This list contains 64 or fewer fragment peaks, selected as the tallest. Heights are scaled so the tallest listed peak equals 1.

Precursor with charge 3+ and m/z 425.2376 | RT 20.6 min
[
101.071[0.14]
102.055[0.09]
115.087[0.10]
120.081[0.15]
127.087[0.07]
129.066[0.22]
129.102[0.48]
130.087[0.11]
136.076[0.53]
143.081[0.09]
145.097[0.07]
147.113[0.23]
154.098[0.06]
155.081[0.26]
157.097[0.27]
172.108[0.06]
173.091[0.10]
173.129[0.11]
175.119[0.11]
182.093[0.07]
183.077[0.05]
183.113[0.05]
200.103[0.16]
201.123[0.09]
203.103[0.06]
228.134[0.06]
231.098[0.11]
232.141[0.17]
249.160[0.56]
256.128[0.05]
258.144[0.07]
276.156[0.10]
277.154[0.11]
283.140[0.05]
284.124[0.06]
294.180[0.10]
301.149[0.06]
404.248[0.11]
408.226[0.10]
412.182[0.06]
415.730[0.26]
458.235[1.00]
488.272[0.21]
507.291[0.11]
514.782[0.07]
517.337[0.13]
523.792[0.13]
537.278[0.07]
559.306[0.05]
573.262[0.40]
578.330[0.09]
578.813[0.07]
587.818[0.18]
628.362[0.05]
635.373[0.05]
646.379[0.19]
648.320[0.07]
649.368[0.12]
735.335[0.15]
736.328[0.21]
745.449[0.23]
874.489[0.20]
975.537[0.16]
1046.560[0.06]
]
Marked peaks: y1 (147.113), y2 (276.156), y3 (404.248), y4 (517.337), y5 (646.379), y6 (745.449), y7 (874.489), y8 (975.537), y8++ (488.272), y9 (1046.560), y9++ (523.792), y10++ (559.306), y11++ (587.818), b2 (157.097), b3 (228.134), y1-NH3 (130.087), y2-H2O (258.144), y5-H2O (628.362), y9-H2O++ (514.782), y11-H2O++ (578.813), a2 (129.102), internal-GAA (200.103), internal-GAAT (301.149), imm. E (102.055)
Putative IDs:
1) VGAATEVELKEK, very high
PTMs: none; Molecular formula: C55H96N14O20; Calculated mass: 1272.6925 Da; Mass error: -1.2 ppm; Matched intensity: 36%; Precursor neutral mass: 1272.691 Da

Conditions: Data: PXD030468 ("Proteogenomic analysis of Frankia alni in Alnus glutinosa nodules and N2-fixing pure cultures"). The sample under study is from Frankia alni. Proteogenomic comparison of the nitrogen-fixing actinobacterium Frankia alni in symbiosis (Alnus glutinosa root nodules, 21 days after inoculation) with nitrogen-replete pure cultures grown on propionate and ammonium. Proteins were quantified by spectral counting to find those more or less abundant in nodules. Recorded for this sample: strain: ACN14a. The sample was digested using trypsin. Acquired on Q Exactive HF.